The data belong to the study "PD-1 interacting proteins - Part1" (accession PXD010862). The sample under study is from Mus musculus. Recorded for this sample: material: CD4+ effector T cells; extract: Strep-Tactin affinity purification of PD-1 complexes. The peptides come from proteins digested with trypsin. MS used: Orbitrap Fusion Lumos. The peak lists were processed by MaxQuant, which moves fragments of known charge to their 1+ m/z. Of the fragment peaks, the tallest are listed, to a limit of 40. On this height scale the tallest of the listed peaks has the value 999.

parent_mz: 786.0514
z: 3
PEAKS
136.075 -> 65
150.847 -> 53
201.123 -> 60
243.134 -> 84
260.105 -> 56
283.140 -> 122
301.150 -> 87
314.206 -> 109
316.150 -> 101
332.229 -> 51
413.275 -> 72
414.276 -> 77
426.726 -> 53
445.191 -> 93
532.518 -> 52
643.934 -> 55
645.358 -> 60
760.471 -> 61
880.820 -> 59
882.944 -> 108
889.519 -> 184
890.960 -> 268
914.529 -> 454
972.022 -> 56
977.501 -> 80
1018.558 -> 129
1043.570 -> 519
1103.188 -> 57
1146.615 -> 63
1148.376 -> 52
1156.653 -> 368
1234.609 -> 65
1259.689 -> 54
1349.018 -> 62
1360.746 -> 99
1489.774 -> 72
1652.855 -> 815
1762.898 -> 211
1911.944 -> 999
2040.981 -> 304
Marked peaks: y15 (1911.94), y13 (1652.86), y16 (2040.98), y14^2 (890.96), y14-H2O (1762.90), y7 (889.52), y8 (1018.56), b3 (316.15), y11 (1360.75), b4 (445.19), LE internal (243.13), y12 (1489.77), Imm-Y (136.08), y9 (1146.62), y6 (760.47), MQ internal (260.11), y10 (1259.69), y2 (332.23)
Peptide call: SDLEMQYETLQEELMALK[Carbamidomethyl]K - medium; SDLEMQYETLQEELMALKK[Carbamidomethyl] - very low; SDLEMQYETLQEELM[Carbamidomethyl]ALKK - very low
These differ only in where the modification sits.